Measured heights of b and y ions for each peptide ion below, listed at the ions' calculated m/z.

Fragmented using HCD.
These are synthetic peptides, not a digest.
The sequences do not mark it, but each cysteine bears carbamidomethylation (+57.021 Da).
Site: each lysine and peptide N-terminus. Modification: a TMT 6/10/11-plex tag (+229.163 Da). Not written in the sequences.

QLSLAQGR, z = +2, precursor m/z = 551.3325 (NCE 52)
175.119	709	y1
216.122	10	y4++
232.140	210	y2
358.229	999	b1
360.199	90	y3
431.236	120	y4
471.313	490	b2
544.320	50	y5
558.345	729	b3
631.352	90	y6
671.429	160	b4
742.466	40	b5
744.436	60	y7

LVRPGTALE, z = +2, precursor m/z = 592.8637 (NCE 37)
148.060	526	y1
261.145	614	y2
332.182	35	y3
343.254	631	b1
348.242	35	b4++
376.753	88	b5++
427.276	315	b6++
442.323	526	b2
462.795	999	b7++
519.337	981	b8++
587.304	859	y6
598.424	298	b3
743.405	245	y7
842.473	894	y8
853.546	158	b6
924.583	368	b7
1037.667	70	b8

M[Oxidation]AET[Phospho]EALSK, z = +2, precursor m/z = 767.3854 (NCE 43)
376.276	879	y1
377.206	290	b1
448.243	60	b2
463.308	999	y2
576.392	440	y3
577.285	60	b3
647.429	440	y4
776.472	270	y5

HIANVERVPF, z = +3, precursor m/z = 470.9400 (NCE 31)
166.086	20	y1
184.118	50	b1++
240.660	100	b2++
263.139	160	y2
276.179	90	b3++
333.200	130	b4++
362.207	10	y3
367.229	999	b1
382.734	10	b5++
480.313	210	b2
518.309	100	y4
525.306	240	b7++
551.350	150	b3
574.841	50	b8++
647.351	350	y5
665.393	150	b4
746.420	240	y6
764.462	20	b5
860.462	450	y7
893.504	10	b6
931.500	140	y8

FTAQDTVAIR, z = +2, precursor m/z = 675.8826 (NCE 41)
175.119	999	y1
288.203	110	y2
359.240	130	y3
377.239	370	b1
458.309	110	y4
478.286	300	b2
487.767	10	y9++
549.323	390	b3
559.356	859	y5
674.383	70	y6
677.382	240	b4
792.409	719	b5
802.442	60	y7
873.479	110	y8
893.457	360	b6
974.527	210	y9
992.525	120	b7
1063.562	80	b8